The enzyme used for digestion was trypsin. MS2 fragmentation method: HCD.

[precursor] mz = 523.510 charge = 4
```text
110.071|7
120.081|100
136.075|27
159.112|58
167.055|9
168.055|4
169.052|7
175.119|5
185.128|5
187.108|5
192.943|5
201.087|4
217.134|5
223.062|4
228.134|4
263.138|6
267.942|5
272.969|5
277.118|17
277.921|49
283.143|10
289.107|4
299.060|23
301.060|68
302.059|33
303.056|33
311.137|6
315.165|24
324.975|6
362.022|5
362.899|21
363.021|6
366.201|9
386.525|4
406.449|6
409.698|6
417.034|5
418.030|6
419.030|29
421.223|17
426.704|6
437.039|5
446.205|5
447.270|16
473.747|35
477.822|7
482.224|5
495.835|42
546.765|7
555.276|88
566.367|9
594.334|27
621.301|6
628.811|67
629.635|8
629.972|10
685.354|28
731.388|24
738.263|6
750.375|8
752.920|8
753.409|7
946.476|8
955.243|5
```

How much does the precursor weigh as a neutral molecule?
2090.011 Da. Working: subtract the proton mass 1.00728 from the m/z, then multiply by 4.

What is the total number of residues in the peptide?
Its length is 17 residues.

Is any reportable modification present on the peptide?
No modification to report.

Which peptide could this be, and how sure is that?
1. SVQMFELFYSQHFSGRK: secure

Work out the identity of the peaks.
447.270 is y4 | 594.334 is y5 +F | 731.388 is y6 +H | 366.201 is y6++ | 946.476 is y8 +SQ | 473.747 is y8++ | 555.276 is y9++ +Y | 628.811 is y10++ +F | 685.354 is y11++ +L | 187.108 is b2 +SV | 315.165 is b3 +Q | 446.205 is b4 +M | 421.223 is y7-H2O++ | 546.765 is y9-NH3++ | 159.112 is a2 | 228.134 is internal VQ | 277.118 is internal FE | 283.143 is internal FY-CO | 311.137 is internal FY | 110.071 is imm H | 120.081 is imm F | 136.075 is imm Y

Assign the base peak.
What appears at m/z 120.081 is imm F, namely the immonium ion of phenylalanine.

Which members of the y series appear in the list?
y4, y5, y6, y8, y9, y10 and y11.